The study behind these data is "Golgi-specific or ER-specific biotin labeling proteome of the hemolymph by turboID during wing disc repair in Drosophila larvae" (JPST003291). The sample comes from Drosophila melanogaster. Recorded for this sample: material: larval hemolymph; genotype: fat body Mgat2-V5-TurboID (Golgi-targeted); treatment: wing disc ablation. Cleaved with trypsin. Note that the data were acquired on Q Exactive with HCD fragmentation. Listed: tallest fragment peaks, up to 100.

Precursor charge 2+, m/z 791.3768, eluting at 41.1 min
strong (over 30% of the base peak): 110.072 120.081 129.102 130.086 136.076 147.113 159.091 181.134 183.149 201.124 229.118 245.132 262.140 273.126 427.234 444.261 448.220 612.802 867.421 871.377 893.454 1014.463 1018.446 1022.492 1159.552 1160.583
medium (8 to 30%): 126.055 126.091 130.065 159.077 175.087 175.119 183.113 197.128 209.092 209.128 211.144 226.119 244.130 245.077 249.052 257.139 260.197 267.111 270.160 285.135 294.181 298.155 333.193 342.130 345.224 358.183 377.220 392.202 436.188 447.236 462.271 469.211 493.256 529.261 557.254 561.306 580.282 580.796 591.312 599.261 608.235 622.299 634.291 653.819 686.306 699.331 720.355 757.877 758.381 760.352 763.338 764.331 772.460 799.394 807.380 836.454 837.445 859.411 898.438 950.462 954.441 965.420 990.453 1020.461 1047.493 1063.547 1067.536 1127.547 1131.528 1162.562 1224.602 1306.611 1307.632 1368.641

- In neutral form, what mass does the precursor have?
  1580.739 Da = 2 × (m/z − 1.00728).

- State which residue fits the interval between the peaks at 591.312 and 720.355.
  Gap: 129.043 | Match: glutamate (E) | Residue mass: 129.043

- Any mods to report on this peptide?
  Yes. On the peptide: oxidation on M6 and oxidation on W10.

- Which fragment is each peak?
  147.113 -> y_1 +K, 260.197 -> y_2 +I, 462.271 -> y_3 +W(+15.99), 591.312 -> y_4 +E, 720.355 -> y_5 +E, 867.421 -> y_6 +F, 1014.463 -> y_7 +M(+15.99), 1127.547 -> y_8 +L, 1224.602 -> y_9 +P, 612.802 -> y_9^2, 229.118 -> b_2 +ID, 129.102 -> y_1-18, 130.086 -> y_1-17, 444.261 -> y_3-18, 950.462 -> y_7-64, 1063.547 -> y_8-64, 201.124 -> a_2, 342.130 -> internal DEP, 608.235 -> internal FEEW(+15.99), 634.291 -> internal PLM(+15.99)FE, 763.338 -> internal PLM(+15.99)FEE, 120.081 -> imm F, 159.091 -> imm W

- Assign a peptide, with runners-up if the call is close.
  1. IDEPLM(+15.99)FEEW(+15.99)IK, 0.90